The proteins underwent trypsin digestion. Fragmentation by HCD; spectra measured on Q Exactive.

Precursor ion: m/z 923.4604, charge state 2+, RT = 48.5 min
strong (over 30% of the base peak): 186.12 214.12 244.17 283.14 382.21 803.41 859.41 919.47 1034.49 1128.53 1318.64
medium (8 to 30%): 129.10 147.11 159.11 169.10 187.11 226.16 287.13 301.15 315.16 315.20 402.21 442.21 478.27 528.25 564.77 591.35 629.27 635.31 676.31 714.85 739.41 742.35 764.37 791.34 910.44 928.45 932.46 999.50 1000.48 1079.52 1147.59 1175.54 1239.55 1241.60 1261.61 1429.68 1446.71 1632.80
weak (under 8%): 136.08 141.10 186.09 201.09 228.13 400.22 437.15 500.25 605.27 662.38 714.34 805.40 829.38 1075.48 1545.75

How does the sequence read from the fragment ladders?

Precursor m/z = 923.4604, charge = 2+, neutral mass = 1844.906 Da.

From the C-terminus, the y series, with water plus one proton (19.018) as its origin:
y1 147.11: +128.09 = K
y2 244.17: +97.06 = P
y3 315.20: +71.03 = A
y4 478.27: +163.07 = Y
y5 591.35: +113.08 = L/I
y6 662.38: +71.03 = A
y8 919.47: +257.09 = a gap (could be C(+57.02) + P, or E + Q, in either order)
y9 1034.49: +115.02 = D
y10 1147.59: +113.10 = L/I
y12 1318.64: +171.05 = a gap (could be G + N, in either order)
y13 1446.71: +128.07 = Q
y 1632.80: +186.09 = a gap (could be W, or S + V, in either order)
MH+ - last y ion: 213.11 = a gap (could be G + R, or N + V, in either order)

b ladder, starting at 1.007 for a proton, read from the N-terminus:
b2 214.12: +213.11 = a gap (could be G + R, or N + V, in either order)
b3 301.15: +87.03 = S
b4 400.22: +99.07 = V

Result: (213.11 Da)SVQ(171.05 Da)LD(257.09 Da)ALYAPK, incomplete where a mass is shown. Leu and Ile weigh the same, so both are written L.

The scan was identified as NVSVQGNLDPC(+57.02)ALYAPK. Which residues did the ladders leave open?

The gap of 213.11 is NV, calculated 213.111.
The gap of 171.05 is GN, calculated 171.064.
The gap of 257.09 is PC(+57.02), calculated 257.083.
Calculated mass 1844.909 Da; observed 1844.906 Da.

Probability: 99%
Ion assignments:
y(1): 147.11
y(2): 244.17
y(3): 315.20
y(4): 478.27
y(5): 591.35
y(6): 662.38
y(8): 919.47
y(9): 1034.49
y(10): 1147.59
y(11): 1261.61
y(12): 1318.64
y(13): 1446.71
y(15): 1632.80
b(2): 214.12
b(3): 301.15
b(4): 400.22
y(1)-H2O: 129.10
y(2)-H2O: 226.16
y(7)-NH3: 805.40
y(13)-NH3: 1429.68
y(13)-H2O 2+: 714.85
y(14)-H2O 2+: 764.37
b(3)-H2O: 283.14
b(4)-H2O: 382.21
b(9)-NH3: 910.44
a(2): 186.12
internal-AP-CO: 141.10
internal-VS-CO: 159.11
internal-AP: 169.10
internal-QG: 186.09
internal-VS: 187.11
internal-VQ: 228.13
internal-SVQ: 315.16
internal-PC(+57.02)AL: 442.21
internal-PC(+57.02)ALY: 605.27
internal-PC(+57.02)ALYA: 676.31
imm. Y: 136.08